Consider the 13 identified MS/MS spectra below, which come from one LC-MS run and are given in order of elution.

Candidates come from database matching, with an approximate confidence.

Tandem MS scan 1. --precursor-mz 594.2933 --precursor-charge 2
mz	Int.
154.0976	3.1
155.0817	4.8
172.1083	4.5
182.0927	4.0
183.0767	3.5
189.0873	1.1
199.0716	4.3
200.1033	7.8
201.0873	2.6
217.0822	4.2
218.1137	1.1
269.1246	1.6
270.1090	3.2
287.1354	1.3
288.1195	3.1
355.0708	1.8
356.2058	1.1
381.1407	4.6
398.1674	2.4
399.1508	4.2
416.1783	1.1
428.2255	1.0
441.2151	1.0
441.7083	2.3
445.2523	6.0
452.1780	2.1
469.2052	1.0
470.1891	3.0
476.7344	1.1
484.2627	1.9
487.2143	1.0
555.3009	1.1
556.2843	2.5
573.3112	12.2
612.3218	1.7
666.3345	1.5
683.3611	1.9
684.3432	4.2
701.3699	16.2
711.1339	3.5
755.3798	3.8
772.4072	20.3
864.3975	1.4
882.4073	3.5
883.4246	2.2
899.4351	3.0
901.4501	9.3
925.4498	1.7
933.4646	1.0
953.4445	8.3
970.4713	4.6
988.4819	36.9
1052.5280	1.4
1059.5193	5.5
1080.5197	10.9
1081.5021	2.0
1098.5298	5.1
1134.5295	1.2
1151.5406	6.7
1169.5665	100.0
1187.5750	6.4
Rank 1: QASEAQQRAQA
ID confidence: confident
Assigned peaks: 172.1083 is a2 | 182.0927 is b2-H2O | 183.0767 is b2-NH3 | 189.0873 is int. SE-CO | 199.0716 is int. SE-H2O | 200.1033 is b2 | 201.0873 is y2-NH3 | 217.0822 is int. SE | 218.1137 is y2 | 269.1246 is b3-H2O | 270.1090 is b3-NH3 | 287.1354 is b3 | 288.1195 is int. ASE | 356.2058 is int. QRA | 398.1674 is b4-H2O | 399.1508 is b4-NH3 | 416.1783 is b4 | 428.2255 is y4-NH3 | 441.2151 is b8-H2O 2+ | 441.7083 is b8-NH3 2+ | 445.2523 is y4 | 469.2052 is b5-H2O | 470.1891 is b5-NH3 | 476.7344 is b9-H2O 2+ | 484.2627 is int. AQQR | 487.2143 is b5 | 556.2843 is y5-NH3 | 573.3112 is y5 | 684.3432 is y6-NH3 | 701.3699 is y6 | 755.3798 is y7-NH3 | 772.4072 is y7 | 882.4073 is b8-NH3 | 899.4351 is b8 | 901.4501 is y8 | 953.4445 is b9-NH3 | 970.4713 is b9 | 988.4819 is y9 | 1059.5193 is y10 | 1080.5197 is b10-H2O | 1081.5021 is b10-NH3 | 1098.5298 is b10 | 1187.5750 is precursor

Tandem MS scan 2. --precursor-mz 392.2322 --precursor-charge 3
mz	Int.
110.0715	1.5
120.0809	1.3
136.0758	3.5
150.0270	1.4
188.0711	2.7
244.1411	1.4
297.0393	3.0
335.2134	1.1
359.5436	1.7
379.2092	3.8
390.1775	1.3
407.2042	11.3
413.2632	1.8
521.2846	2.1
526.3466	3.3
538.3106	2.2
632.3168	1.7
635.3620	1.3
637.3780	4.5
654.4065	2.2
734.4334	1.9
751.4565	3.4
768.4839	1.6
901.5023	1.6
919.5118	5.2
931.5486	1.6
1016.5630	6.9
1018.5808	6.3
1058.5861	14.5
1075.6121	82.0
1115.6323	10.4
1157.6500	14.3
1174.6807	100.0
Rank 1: RSYPQLRRV
ID confidence: probable
Assigned peaks: 136.0758 is imm Y | 244.1411 is b2 | 379.2092 is a3 | 390.1775 is b3-NH3 | 407.2042 is b3 | 413.2632 is y3-NH3 | 526.3466 is y4-NH3 | 632.3168 is b5 | 654.4065 is y5-NH3 | 751.4565 is y6-NH3 | 768.4839 is y6 | 901.5023 is b7 | 931.5486 is y7 | 1018.5808 is y8 | 1174.6807 is precursor

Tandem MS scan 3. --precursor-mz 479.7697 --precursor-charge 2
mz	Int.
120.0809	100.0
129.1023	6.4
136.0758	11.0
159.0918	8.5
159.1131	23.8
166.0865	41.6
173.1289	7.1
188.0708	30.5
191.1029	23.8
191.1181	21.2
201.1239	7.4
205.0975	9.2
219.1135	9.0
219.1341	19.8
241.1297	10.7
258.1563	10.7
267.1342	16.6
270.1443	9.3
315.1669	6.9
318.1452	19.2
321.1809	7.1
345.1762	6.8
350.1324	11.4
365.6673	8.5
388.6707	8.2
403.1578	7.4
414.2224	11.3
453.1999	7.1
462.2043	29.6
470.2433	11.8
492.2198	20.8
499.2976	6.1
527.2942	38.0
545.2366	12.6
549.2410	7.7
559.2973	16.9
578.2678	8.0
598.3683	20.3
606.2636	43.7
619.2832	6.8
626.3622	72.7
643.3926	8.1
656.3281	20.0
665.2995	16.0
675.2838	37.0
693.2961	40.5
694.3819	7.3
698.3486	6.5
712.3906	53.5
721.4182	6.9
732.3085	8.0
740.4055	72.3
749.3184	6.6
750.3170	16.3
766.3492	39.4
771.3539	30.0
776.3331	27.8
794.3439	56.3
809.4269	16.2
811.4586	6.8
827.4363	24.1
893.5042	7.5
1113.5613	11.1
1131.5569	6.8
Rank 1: TRPTAVNSL
ID confidence: confident
Assigned peaks: 201.1239 is y2-H2O | 219.1341 is y2 | 241.1297 is b2-NH3 | 258.1563 is b2 | 270.1443 is int. PTA | 315.1669 is y3-H2O | 414.2224 is b8 2+ | 499.2976 is a5 | 527.2942 is b5 | 598.3683 is a6 | 626.3622 is b6 | 740.4055 is b7 | 809.4269 is b8-H2O | 827.4363 is b8
Another precursor seems to contribute: RYGDGGSTF (2+, m/z 480.22): 166.0865 is y1 | 267.1342 is y2 | 492.2198 is b4 | 549.2410 is b5 | 606.2636 is b6 | 693.2961 is b7 | 794.3439 is b8

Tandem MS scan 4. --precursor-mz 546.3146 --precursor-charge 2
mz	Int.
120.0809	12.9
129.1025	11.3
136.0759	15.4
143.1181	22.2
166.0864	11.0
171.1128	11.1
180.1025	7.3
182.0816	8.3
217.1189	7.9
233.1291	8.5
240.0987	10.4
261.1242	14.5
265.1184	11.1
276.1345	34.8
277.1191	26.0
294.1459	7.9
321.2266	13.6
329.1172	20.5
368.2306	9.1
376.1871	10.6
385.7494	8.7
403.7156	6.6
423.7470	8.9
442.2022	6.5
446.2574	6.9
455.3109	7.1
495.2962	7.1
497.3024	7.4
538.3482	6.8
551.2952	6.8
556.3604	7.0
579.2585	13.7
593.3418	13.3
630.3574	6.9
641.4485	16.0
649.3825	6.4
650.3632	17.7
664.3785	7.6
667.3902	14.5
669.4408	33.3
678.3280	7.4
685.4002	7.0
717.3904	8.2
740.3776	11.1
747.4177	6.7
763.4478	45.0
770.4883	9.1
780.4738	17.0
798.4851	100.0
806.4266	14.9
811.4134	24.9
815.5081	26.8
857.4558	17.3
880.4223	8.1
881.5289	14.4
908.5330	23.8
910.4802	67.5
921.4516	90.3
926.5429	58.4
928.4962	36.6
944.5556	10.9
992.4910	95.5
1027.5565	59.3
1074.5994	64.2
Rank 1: RVKATIEQF
ID confidence: confident
Assigned peaks: 120.0809 is imm F | 166.0864 is y1 | 276.1345 is y2-H2O | 277.1191 is y2-NH3 | 294.1459 is y2 | 455.3109 is b4 | 538.3482 is b5-H2O | 556.3604 is b5 | 641.4485 is a6 | 669.4408 is b6 | 770.4883 is a7 | 780.4738 is b7-H2O | 798.4851 is b7 | 908.5330 is b8-H2O | 926.5429 is b8
Another precursor seems to contribute: VADKVHLM[Oxidation]Y (2+, m/z 546.28): 171.1128 is b2 | 182.0816 is y1 | 329.1172 is y2 | 442.2022 is y3 | 579.2585 is y4 | 650.3632 is b6 | 678.3280 is y5 | 763.4478 is b7 | 806.4266 is y6 | 910.4802 is b8 | 921.4516 is y7 | 992.4910 is y8

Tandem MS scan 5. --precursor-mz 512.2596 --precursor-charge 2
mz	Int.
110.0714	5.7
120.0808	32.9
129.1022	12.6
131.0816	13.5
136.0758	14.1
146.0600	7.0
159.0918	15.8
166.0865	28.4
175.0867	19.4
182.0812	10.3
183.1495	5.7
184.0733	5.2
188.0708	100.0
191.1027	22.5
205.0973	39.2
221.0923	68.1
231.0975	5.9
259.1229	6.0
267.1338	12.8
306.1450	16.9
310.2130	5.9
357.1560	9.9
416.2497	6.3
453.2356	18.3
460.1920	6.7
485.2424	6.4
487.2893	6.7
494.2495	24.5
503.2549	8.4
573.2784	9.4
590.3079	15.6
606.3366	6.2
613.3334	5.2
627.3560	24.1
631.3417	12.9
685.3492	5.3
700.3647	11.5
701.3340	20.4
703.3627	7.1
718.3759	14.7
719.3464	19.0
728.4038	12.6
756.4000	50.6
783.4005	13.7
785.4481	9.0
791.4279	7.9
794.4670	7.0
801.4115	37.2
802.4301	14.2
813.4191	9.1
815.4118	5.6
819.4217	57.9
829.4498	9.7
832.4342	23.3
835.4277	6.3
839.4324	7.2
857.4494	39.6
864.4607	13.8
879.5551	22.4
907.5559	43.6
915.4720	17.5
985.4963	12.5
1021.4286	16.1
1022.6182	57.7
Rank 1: KSSIAGSSTW
ID confidence: confident
Assigned peaks: 159.0918 is imm W | 205.0973 is y1 | 306.1450 is y2 | 416.2497 is b4 | 487.2893 is b5 | 503.2549 is precursor-H2O 2+ | 613.3334 is b7-H2O | 631.3417 is b7 | 700.3647 is b8-H2O | 718.3759 is b8 | 791.4279 is a9 | 801.4115 is b9-H2O | 819.4217 is b9

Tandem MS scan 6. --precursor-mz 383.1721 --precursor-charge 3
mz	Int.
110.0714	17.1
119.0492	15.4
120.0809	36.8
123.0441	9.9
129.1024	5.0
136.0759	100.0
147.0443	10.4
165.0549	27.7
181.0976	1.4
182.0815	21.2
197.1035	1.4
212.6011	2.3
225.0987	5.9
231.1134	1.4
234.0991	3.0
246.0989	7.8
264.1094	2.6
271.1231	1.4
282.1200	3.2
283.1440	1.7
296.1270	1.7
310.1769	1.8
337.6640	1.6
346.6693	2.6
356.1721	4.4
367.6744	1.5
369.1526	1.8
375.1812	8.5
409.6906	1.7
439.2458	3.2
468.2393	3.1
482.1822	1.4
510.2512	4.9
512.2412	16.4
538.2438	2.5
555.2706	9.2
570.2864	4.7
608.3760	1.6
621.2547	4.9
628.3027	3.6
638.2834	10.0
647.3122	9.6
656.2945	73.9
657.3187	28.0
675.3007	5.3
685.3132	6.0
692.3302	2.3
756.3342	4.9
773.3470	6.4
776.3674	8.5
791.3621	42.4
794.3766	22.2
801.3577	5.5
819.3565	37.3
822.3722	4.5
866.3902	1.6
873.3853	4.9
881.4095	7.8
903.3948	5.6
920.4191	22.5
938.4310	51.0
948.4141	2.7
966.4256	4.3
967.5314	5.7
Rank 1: GSHSMRYFY
ID confidence: confident
Assigned peaks: 110.0714 is imm H | 120.0809 is imm F | 136.0759 is imm Y | 182.0815 is y1 | 197.1035 is int. SH-CO | 225.0987 is int. SH | 264.1094 is b3-H2O | 282.1200 is b3 | 369.1526 is b4 | 375.1812 is int. SMR | 482.1822 is b5-H2O | 512.2412 is int. HSMR | 538.2438 is int. SMRY | 628.3027 is a6 | 638.2834 is b6-H2O | 656.2945 is b6 | 791.3621 is a7 | 819.3565 is b7 | 866.3902 is y6 | 938.4310 is a8 | 948.4141 is b8-H2O | 966.4256 is b8

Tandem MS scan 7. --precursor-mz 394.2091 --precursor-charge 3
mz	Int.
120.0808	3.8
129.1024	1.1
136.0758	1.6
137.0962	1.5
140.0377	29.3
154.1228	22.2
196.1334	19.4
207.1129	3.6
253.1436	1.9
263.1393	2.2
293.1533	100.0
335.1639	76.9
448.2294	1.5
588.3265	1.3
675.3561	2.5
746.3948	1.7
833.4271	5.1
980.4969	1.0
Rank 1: ISFSASHRLY
ID confidence: probable
Assigned peaks: 120.0808 is imm F | 136.0758 is imm Y | 588.3265 is y4 | 675.3561 is y5 | 746.3948 is y6 | 833.4271 is y7 | 980.4969 is y8

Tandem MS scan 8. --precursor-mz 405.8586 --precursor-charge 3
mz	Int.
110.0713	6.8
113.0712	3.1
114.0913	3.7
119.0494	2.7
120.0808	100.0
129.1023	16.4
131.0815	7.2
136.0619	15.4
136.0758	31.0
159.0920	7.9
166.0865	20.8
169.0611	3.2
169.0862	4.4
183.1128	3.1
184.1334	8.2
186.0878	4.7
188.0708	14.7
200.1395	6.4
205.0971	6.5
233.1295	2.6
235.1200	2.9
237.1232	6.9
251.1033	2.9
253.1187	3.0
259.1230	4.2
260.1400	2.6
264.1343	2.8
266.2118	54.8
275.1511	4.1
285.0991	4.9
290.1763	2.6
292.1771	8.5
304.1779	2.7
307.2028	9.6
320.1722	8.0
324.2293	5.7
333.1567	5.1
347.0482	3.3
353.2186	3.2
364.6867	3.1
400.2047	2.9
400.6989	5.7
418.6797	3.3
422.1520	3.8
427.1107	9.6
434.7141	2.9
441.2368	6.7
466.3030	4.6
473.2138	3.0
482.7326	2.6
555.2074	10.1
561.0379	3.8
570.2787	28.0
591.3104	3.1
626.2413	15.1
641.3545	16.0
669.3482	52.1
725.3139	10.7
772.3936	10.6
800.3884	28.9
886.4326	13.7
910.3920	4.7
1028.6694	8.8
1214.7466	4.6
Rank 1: FRHEVMYSF
ID confidence: confident
Assigned peaks: 110.0713 is imm H | 120.0808 is imm F | 136.0758 is imm Y | 166.0865 is y1 | 251.1033 is int. YS | 253.1187 is y2 | 304.1779 is b2 | 400.6989 is b6 2+ | 441.2368 is b3 | 570.2787 is b4 | 641.3545 is a5 | 669.3482 is b5 | 772.3936 is a6 | 800.3884 is b6

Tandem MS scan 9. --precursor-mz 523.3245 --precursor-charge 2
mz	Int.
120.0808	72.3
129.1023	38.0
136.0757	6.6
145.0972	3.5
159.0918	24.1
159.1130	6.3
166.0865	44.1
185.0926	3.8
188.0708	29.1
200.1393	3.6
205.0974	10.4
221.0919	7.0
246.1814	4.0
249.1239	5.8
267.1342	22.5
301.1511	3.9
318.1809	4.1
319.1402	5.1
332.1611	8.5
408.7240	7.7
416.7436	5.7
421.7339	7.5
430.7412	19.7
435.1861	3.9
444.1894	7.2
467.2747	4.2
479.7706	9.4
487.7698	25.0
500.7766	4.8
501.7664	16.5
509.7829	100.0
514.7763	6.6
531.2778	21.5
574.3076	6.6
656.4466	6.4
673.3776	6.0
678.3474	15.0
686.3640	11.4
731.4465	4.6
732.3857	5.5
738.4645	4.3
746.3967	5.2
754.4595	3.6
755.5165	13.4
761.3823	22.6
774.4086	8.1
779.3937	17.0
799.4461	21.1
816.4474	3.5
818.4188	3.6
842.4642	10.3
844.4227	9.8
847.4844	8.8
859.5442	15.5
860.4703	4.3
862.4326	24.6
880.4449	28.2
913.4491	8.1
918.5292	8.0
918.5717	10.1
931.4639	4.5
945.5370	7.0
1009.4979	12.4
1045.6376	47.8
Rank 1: SVKTIAKLW
ID confidence: probable
Assigned peaks: 159.0918 is imm W | 159.1130 is a2 | 205.0974 is y1 | 318.1809 is y2 | 731.4465 is y6 | 859.5442 is y7 | 1045.6376 is precursor
Another precursor seems to contribute: KSSEVFTTF (2+, m/z 523.26): 166.0865 is y1 | 267.1342 is y2 | 531.2778 is b5 | 678.3474 is b6 | 779.3937 is b7 | 880.4449 is b8

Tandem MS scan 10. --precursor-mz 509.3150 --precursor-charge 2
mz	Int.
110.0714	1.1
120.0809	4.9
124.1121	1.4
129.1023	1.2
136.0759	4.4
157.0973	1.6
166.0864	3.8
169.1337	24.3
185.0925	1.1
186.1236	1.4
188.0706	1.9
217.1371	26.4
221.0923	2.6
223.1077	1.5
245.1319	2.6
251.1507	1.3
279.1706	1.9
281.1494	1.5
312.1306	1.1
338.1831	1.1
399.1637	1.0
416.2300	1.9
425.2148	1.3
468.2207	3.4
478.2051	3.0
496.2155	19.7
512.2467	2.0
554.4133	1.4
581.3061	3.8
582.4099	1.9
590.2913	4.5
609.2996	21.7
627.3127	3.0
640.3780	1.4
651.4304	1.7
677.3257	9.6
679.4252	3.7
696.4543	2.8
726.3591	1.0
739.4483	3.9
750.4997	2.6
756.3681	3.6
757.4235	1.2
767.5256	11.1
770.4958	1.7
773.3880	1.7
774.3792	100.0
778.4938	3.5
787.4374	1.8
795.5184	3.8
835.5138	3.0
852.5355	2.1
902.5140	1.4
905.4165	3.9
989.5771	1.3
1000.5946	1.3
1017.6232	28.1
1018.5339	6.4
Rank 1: RAKLLNVGF
ID confidence: probable
Assigned peaks: 120.0809 is imm F | 166.0864 is y1 | 223.1077 is y2 | 554.4133 is a5 | 582.4099 is b5 | 679.4252 is b6-NH3 | 696.4543 is b6 | 767.5256 is a7 | 778.4938 is b7-NH3 | 795.5184 is b7 | 835.5138 is b8-NH3 | 852.5355 is b8 | 1017.6232 is precursor
Another precursor seems to contribute: IMPSSSHLF (2+, m/z 509.76): 245.1319 is b2 | 279.1706 is y2 | 416.2300 is y3 | 590.2913 is y5 | 677.3257 is y6 | 774.3792 is y7 | 905.4165 is y8

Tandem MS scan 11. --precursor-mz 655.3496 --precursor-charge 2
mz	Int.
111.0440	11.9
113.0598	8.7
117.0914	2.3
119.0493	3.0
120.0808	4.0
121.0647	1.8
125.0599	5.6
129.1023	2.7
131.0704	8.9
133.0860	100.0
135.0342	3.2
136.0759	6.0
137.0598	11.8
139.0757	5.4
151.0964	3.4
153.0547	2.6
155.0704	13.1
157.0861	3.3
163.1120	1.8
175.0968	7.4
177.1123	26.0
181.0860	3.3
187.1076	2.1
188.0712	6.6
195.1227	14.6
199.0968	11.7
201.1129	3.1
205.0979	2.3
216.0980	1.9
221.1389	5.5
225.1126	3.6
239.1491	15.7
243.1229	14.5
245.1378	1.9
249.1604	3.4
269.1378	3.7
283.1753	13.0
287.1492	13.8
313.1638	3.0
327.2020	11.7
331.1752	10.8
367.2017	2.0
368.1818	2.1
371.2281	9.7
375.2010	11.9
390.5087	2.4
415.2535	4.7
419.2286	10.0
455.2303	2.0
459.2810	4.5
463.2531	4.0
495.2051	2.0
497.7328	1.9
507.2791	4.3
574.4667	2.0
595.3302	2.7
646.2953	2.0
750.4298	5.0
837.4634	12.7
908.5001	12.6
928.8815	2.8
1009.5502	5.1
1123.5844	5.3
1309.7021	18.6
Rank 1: VSNTASYLRLW
ID confidence: probable
Assigned peaks: 136.0759 is imm Y | 187.1076 is b2 | 205.0979 is y1 | 367.2017 is y5-NH3 2+ | 419.2286 is y6 2+ | 455.2303 is b5-H2O | 750.4298 is y5 | 837.4634 is y6 | 908.5001 is y7 | 1009.5502 is y8 | 1123.5844 is y9

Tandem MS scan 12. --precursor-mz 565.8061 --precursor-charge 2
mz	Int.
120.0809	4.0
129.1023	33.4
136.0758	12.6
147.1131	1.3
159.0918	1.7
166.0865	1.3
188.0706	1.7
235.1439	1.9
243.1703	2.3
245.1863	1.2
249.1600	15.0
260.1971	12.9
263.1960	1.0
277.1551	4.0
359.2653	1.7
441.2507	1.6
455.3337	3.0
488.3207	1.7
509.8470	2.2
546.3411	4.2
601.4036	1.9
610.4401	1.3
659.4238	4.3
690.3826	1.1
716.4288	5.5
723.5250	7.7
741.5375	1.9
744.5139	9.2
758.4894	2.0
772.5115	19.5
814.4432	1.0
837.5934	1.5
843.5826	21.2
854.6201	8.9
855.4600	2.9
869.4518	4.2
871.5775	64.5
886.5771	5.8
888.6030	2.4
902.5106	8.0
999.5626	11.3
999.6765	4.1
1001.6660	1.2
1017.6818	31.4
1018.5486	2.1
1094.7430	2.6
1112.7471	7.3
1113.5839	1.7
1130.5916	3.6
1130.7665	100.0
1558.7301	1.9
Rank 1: MPWDIVIRT
ID confidence: probable
Assigned peaks: 159.0918 is imm W | 488.3207 is y4 | 601.4036 is y5 | 716.4288 is y6 | 902.5106 is y7 | 999.5626 is y8
Another precursor seems to contribute: IYLRLLVKL (2+, m/z 565.89): 260.1971 is y2 | 277.1551 is b2 | 359.2653 is y3 | 546.3411 is b4 | 659.4238 is b5 | 741.5375 is y6 | 772.5115 is b6 | 854.6201 is y7 | 871.5775 is b7 | 999.6765 is b8 | 1017.6818 is y8

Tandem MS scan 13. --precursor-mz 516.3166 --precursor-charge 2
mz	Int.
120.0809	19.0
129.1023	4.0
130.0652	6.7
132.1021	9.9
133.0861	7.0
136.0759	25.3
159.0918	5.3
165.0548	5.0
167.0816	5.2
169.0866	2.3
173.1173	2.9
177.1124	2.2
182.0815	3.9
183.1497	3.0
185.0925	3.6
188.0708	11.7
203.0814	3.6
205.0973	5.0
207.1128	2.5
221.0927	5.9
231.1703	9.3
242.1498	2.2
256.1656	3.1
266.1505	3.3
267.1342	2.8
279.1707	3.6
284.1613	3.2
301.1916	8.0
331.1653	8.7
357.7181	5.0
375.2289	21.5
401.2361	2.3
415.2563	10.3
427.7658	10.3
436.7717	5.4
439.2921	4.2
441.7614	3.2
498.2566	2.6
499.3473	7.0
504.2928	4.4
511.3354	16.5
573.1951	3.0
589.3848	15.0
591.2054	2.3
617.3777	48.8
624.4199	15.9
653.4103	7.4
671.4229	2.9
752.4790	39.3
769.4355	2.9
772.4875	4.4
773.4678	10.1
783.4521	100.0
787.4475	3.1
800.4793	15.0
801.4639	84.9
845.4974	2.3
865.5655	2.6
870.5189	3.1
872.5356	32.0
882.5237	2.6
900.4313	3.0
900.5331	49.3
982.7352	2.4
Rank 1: LRFSLPSVL
ID confidence: confident
Assigned peaks: 120.0809 is imm F | 132.1021 is y1 | 167.0816 is int. PS-H2O | 185.0925 is int. PS | 231.1703 is y2 | 266.1505 is int. PSV-H2O | 284.1613 is int. PSV | 357.7181 is b6 2+ | 401.2361 is b7 2+ | 415.2563 is y4 | 441.7614 is b8-H2O 2+ | 504.2928 is b4 | 589.3848 is a5 | 617.3777 is b5 | 773.4678 is a7 | 783.4521 is b7-H2O | 801.4639 is b7 | 872.5356 is a8 | 882.5237 is b8-H2O | 900.5331 is b8

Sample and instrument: The sample was sourced from Homo sapiens. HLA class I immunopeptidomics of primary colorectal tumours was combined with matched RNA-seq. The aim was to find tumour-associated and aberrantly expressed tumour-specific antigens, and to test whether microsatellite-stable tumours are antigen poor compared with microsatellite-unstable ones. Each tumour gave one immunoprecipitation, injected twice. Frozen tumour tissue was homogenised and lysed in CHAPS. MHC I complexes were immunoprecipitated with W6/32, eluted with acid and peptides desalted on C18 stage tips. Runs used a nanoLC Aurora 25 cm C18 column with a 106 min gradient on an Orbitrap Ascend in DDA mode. The sample: material: primary tumor tissue (colon); clinical group: colorectal adenocarcinoma; extract: HLA class I peptides (W6/32 immunoprecipitation). Peptides analyzed as is, no protease digest. For these measurements the instrument was Orbitrap Ascend.